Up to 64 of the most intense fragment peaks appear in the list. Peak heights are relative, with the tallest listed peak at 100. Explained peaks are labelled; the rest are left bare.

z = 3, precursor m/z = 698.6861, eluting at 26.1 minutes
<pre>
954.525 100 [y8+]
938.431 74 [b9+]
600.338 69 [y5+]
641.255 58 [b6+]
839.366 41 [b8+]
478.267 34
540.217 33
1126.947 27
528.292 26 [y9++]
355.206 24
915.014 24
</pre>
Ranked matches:
1. (ac)-ASDSHTPTVTTPEKPLENK | 90%
Molecular formula: C89H144N24O34 | Share of listed intensity explained: 72% | Precursor neutral mass: 2093.036 Da

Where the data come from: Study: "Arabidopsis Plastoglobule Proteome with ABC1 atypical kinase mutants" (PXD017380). Species: Arabidopsis thaliana. Proteolytic enzyme: trypsin. Instrument of acquisition: Q Exactive.